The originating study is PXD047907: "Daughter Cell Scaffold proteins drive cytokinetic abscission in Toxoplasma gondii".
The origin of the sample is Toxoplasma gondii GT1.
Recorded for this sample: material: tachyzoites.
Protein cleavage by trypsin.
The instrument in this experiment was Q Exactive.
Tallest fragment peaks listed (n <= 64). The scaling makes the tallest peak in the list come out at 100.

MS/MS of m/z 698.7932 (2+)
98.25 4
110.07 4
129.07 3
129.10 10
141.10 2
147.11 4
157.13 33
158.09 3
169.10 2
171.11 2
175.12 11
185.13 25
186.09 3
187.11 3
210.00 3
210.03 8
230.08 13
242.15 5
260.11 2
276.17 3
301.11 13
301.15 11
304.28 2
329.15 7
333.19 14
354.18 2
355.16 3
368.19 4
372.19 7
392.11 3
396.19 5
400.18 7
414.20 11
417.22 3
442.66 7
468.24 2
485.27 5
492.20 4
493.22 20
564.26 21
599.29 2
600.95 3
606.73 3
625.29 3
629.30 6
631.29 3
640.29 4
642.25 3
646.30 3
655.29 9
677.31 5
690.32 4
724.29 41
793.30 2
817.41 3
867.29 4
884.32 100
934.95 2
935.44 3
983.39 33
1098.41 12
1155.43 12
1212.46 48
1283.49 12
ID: LAGGDVC[Carbamidomethyl]C[Carbamidomethyl]AC[Carbamidomethyl]GTR, 99%
Calculated monoisotopic mass: 1395.5693 Da
Explained intensity: 78%
Bond coverage: 12 of 12
Protein match: RBR-type E3 ubiquitin transferase (TGGT1_235980, S7VZL2)
Location: 386-398
Taxon: Toxoplasma gondii
Matched peaks:
ion	m/z
internal-AG	129.07
a2	157.13
y1-17	158.09
y1	175.12
b2	185.13
internal-AGG	186.09
internal-GGD	230.08
b3	242.15
internal-VC[Carbamidomethyl]	260.11
y2	276.17
internal-AGGD	301.11
internal-GGDV	329.15
y3	333.19
internal-C[Carbamidomethyl]C[Carbamidomethyl]A	392.11
b5-18	396.19
b5	414.20
y7^2+	442.66
y8^2+	492.20
y4	493.22
y5	564.26
y11^2+	606.73
y12^2+	642.25
b7-18	655.29
y6	724.29
y7-17	867.29
y7	884.32
y8	983.39
y9	1098.41
y10	1155.43
y11	1212.46
y12	1283.49